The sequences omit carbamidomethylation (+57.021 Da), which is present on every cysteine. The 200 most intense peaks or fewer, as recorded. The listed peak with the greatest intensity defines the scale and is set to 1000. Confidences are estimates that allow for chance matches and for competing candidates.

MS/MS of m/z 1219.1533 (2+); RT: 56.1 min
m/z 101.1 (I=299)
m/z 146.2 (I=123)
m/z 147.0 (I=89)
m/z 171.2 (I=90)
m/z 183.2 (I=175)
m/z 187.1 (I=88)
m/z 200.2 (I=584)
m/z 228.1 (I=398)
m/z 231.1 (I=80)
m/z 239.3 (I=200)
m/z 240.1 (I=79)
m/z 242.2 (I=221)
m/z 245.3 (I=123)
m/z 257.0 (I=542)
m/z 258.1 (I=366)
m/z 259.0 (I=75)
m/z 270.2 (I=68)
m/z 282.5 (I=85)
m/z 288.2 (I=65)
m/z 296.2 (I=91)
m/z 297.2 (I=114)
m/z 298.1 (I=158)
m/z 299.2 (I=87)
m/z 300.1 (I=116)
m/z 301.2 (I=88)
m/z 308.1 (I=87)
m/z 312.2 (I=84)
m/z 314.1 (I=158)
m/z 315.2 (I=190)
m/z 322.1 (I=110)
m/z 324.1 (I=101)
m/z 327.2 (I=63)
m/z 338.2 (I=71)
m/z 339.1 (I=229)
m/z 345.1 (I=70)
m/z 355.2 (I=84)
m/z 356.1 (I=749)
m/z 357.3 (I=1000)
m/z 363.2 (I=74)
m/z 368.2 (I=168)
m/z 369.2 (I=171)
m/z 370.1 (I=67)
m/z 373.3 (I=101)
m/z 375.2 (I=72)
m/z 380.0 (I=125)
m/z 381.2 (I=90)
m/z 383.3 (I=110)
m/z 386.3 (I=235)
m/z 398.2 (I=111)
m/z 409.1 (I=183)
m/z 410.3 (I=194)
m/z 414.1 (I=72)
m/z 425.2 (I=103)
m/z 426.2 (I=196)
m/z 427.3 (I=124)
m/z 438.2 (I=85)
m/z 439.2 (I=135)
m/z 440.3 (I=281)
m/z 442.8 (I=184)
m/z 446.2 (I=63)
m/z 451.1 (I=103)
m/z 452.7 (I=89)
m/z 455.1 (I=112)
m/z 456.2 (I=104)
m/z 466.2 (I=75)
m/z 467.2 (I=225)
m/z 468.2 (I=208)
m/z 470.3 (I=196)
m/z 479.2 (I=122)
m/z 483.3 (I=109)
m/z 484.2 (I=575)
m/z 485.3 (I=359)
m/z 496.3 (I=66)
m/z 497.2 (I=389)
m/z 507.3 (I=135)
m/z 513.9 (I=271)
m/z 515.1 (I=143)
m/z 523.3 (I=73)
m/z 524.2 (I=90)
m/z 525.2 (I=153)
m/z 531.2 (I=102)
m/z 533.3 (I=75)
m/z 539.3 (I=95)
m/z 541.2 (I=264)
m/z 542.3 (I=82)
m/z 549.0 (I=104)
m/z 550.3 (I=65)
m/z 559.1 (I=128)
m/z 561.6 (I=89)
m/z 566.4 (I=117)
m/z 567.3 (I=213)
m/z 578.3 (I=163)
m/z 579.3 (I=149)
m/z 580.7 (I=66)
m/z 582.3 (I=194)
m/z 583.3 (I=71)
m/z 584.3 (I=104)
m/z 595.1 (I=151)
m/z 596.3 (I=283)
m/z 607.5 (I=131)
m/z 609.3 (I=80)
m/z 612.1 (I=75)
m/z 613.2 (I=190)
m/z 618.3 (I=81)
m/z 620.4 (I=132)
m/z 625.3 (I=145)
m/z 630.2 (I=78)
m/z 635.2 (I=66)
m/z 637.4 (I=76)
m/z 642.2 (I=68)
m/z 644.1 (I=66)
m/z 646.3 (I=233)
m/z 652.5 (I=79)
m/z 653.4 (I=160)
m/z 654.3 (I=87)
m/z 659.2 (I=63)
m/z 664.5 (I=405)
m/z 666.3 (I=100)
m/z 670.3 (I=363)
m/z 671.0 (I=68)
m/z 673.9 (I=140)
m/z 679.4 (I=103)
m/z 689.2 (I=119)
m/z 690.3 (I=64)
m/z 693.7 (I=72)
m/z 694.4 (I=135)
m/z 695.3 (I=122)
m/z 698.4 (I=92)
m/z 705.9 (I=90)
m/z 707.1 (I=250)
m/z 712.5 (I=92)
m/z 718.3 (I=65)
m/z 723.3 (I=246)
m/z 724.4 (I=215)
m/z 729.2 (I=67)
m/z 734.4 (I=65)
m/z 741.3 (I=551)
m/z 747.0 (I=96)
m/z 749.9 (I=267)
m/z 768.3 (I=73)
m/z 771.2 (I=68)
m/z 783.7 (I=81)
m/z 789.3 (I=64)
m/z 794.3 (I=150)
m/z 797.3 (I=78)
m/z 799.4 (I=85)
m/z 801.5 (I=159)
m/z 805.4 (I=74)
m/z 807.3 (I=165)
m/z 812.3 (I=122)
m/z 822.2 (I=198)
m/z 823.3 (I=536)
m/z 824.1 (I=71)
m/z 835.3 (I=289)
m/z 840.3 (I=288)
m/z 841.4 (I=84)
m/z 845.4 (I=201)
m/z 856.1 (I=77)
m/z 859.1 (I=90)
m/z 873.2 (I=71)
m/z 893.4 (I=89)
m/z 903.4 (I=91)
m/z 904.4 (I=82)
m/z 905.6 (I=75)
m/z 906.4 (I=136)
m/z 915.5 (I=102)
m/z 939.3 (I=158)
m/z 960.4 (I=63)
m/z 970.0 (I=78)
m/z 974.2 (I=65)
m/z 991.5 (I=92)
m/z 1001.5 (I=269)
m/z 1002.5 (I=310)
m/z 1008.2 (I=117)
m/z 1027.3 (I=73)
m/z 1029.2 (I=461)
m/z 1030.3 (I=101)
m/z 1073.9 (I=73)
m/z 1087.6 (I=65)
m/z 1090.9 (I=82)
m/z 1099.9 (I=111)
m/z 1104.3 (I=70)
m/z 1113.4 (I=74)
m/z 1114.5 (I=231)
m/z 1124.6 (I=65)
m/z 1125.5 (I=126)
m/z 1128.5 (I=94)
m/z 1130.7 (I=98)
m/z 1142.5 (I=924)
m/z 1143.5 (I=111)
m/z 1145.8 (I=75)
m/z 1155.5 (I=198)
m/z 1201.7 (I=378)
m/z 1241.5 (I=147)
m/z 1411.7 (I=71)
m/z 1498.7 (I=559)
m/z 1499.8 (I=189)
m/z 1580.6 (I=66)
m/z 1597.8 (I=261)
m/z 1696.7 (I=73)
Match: NLQQGEAVVPTVAQSNHGHLPIK
Estimated probability: 99%
Chemical formula: C106H173N33O33
Precursor error: +1.9 ppm
Order not shown by the fragments: N1-L2, P10-V12, P21-I22
Assignments:
y3 357.3
b3 356.1
a2 200.2
b4 484.2
y14 1498.7
b7 741.3
b8-NH3 823.3
y6 664.5
b2 228.1
y11 1201.7
b6 670.3
y9 1002.5
b8 840.3
y14²⁺ 749.9
b5 541.2
y15 1597.8
b7-H2O 723.3
b3-NH3 339.1
b4-NH3 467.2
y2-H2O 242.2
y4 470.3
y14 13C 1499.8
y7 801.5
b9 939.3
y5 607.5
a8 812.3
y8 915.5
y10 1130.7
b5-NH3 524.2
y1 147.0
y15²⁺ 799.4
b8 13C 841.4
b5 13C 542.3
b4-H2O 466.2
b5-H2O 523.3
b8-NH3 13C 824.1
b3-H2O 338.2

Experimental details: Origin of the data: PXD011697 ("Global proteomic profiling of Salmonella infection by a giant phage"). The material is from Salmonella phage SPN3US. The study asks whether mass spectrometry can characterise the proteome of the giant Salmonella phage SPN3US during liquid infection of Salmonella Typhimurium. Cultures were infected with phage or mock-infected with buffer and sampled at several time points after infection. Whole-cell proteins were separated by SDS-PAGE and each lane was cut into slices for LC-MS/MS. Sample conditions: material: cells; medium: M9CA medium with glucose. Digestion enzyme: trypsin. Run on Orbitrap Fusion Lumos. Expect fragment mass errors of up to 0.5 m/z.